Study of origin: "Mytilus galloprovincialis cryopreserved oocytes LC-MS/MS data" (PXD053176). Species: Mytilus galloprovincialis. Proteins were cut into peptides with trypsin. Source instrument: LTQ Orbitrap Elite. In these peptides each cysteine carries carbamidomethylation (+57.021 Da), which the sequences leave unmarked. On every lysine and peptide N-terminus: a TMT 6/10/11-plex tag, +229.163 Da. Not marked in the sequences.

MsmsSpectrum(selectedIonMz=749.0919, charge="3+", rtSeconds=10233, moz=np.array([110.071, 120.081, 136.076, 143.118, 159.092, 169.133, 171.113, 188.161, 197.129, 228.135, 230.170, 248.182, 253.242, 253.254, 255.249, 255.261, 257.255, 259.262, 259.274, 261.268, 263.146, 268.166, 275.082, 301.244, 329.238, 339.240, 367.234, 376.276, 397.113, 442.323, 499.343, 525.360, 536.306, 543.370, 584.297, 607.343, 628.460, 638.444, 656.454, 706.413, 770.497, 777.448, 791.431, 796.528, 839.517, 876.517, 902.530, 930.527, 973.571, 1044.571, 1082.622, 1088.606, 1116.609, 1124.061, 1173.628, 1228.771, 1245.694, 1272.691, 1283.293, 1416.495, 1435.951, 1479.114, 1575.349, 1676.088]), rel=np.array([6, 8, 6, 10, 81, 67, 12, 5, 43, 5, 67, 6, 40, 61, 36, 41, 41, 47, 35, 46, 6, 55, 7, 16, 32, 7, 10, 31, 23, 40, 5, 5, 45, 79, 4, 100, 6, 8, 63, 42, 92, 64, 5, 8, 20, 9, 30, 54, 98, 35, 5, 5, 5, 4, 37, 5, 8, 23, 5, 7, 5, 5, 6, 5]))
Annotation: y1 +K 376.276 | y2 +C 536.306 | y3 +A 607.343 | y4 +V 706.413 | y5 +A 777.448 | y6 +V 876.517 | y7 +P 973.571 | b1 +V 329.238 | b2 +L 442.323 | b3 +T 543.370 | b4 +L 656.454 | b5 +N 770.497 | b6 +C 930.527 | b7 +W 1116.609 | b8 +G 1173.628 | b9 +V 1272.691 | b3-18 525.360 | b4-18 638.444 | a1 301.244 | a4 628.460 | a6 902.530 | a7 1088.606 | VA-28 internal 143.118 | VP-28 internal 169.133 | VA internal 171.113 | VP internal 197.129 | LN internal 228.135 | PVA internal 268.166 | NC internal 275.082 | VPVA internal 367.234 | imm(W) 159.092 | whole tag 230.170
Rank 1: VLTLNCWGVPVAVACK, firm, 99%
PTMs: only the fixed ones | Precursor mass error: +0.5 ppm | Matched intensity: 69% | Bonds covered: 15 of 15 | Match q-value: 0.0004 | Protein match: sphingomyelin phosphodiesterase (MGAL_10B028425, A0A8B6CYY2) | Location: 5-20 | Order not fixed by the main ion series: none